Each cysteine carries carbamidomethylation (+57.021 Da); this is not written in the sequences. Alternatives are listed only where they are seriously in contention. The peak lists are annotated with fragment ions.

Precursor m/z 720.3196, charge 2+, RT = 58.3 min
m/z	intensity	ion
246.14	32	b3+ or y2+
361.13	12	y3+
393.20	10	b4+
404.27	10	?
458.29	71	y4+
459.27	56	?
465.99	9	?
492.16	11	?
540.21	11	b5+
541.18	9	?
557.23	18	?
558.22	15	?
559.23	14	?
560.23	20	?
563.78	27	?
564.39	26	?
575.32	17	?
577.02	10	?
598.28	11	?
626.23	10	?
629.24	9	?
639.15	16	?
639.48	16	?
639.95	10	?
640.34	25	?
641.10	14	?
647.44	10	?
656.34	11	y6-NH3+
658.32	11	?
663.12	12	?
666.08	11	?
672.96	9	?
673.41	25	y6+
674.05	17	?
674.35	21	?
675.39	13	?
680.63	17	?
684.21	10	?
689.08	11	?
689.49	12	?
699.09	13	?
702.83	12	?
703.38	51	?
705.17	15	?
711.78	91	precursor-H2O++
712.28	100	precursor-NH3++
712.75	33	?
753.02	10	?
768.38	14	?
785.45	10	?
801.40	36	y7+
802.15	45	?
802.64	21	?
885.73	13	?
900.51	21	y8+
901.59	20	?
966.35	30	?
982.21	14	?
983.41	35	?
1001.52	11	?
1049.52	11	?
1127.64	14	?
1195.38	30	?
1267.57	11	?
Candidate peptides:
1. GGMM(ox)FVQNTPDAR - moderate
2. GGM(ox)MFVQNTPDAR - very weak
Protein match: Uncharacterized protein (AB1Y20_022952, A0AB34JFN5)
Location: 444-456

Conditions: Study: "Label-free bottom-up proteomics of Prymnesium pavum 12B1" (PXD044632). Source organism: Prymnesium parvum. Conditions of this sample: strain: 12B1; material: lyophilized cell pellet; extract: tryptic peptides (urea/SDS lysate). The proteins were cleaved with trypsin. The fragmentation method was CID, and the measurements were made on Orbitrap Fusion. Fragments were measured at unit resolution, so match them within 0.5 m/z.